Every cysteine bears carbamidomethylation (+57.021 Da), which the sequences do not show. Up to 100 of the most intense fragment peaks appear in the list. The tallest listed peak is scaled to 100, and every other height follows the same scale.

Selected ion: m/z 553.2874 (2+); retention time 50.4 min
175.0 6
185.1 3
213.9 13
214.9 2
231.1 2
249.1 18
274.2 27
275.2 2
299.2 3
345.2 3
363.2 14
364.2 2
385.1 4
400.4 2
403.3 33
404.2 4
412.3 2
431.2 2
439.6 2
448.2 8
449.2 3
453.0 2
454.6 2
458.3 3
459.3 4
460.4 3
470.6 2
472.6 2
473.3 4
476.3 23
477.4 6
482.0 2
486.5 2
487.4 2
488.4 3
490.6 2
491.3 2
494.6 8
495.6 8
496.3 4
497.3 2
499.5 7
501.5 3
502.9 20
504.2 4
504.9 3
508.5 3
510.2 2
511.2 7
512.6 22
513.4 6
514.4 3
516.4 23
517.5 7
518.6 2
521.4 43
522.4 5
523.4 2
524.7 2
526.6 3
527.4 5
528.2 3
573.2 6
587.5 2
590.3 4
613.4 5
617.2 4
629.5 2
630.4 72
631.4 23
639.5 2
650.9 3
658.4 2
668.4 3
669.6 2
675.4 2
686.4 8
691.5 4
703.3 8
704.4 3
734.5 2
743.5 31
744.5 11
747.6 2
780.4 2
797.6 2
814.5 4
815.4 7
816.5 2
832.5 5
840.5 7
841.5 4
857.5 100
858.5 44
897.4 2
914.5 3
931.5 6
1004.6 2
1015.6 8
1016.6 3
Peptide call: TM[Oxidation]NLNLEVR - high
Molecular formula: C45H80N14O16S
Theoretical neutral mass: 1104.5597 Da
Explained intensity: 66%
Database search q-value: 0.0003
Residues the ladder does not order: none
Matched peaks: 274.2 -> y2, 403.3 -> y3, 516.4 -> y4, 630.4 -> y5, 743.5 -> y6, 857.5 -> y7, 1004.6 -> y8, 502.9 -> y8++, 249.1 -> b2, 363.2 -> b3, 476.3 -> b4, 590.3 -> b5, 703.3 -> b6, 832.5 -> b7, 931.5 -> b8, 840.5 -> y7-NH3, 231.1 -> b2-H2O, 345.2 -> b3-H2O, 458.3 -> b4-H2O, 573.2 -> b5-NH3, 686.4 -> b6-NH3, 814.5 -> b7-H2O, 815.4 -> b7-NH3, 914.5 -> b8-NH3, 448.2 -> a4, 364.2 -> b3 13C, 404.2 -> y3 13C, 477.4 -> b4 13C, 517.5 -> y4 13C, 631.4 -> y5 13C, 704.4 -> b6 13C, 744.5 -> y6 13C, 816.5 -> b7-NH3 13C, 841.5 -> y7-NH3 13C, 858.5 -> y7 13C

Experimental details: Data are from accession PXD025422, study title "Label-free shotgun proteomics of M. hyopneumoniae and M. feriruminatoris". Organisms in this study: Mesomycoplasma hyopneumoniae 232 and Mycoplasma feriruminatoris. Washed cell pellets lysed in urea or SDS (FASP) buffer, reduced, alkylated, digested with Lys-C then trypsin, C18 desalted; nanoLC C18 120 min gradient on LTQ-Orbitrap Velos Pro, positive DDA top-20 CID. Recorded for this sample: strain: 232; material: cells; medium: Hayflick medium without glucose with 0.5% sodium pyruvate; time: 48 h growth. Protease: trypsin. Note that the data were acquired on LTQ Orbitrap Velos with CID fragmentation. The fragment scans are low resolution (about ±0.5 m/z).